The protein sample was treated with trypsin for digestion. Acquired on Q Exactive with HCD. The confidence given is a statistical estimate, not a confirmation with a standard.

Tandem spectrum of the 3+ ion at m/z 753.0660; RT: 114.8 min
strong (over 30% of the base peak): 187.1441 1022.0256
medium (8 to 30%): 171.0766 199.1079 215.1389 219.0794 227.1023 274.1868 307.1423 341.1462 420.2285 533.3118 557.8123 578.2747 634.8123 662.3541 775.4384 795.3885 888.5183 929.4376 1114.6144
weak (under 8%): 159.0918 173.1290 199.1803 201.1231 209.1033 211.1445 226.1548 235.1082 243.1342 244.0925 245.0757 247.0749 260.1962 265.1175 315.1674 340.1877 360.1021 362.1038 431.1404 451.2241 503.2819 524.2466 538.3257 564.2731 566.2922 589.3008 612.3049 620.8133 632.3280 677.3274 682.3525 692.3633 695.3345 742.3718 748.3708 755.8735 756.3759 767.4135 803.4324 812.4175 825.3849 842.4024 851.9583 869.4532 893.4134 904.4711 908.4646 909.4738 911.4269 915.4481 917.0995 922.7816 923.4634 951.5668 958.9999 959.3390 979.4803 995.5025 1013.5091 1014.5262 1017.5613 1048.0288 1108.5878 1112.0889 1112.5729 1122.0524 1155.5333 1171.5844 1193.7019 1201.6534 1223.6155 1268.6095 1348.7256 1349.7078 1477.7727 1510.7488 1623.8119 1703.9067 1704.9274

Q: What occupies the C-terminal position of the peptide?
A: Lysine (K).

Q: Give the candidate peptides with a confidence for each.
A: TIPENPKEFSPELLEILC[Carbamidomethyl]K
Assignment confidence: high

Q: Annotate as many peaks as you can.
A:
mz,ion
307.1423,y2
420.2285,y3
533.3118,y4
662.3541,y5
775.4384,y6
888.5183,y7
1017.5613,y8
1114.6144,y9
557.8123,y9^2+
1201.6534,y10
1348.7256,y11
1477.7727,y12
803.4324,y13^2+
851.9583,y14^2+
1022.0256,y17^2+
215.1389,b2
909.4738,b8
620.8133,b11^2+
1013.5091,y17-NH3^2+
612.3049,b11-NH3^2+
187.1441,a2
199.1079,internal PE-CO
211.1445,internal IP
226.1548,internal PK
227.1023,internal PE
235.1082,internal FS
243.1342,internal EL
244.0925,internal EN
340.1877,internal IPE
341.1462,internal PEN
566.2922,internal PENPK
589.3008,internal PKEFS
695.3345,internal PENPKE

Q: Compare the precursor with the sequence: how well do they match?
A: The theoretical m/z is 753.0643, which gives an error of +2.2 ppm.

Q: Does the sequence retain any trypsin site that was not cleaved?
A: The chain stayed uncut after K7, which makes 1.

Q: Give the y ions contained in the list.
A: y2, y3, y4, y5, y6, y7, y8, y9, y10, y11, y12, y13, y14 and y17.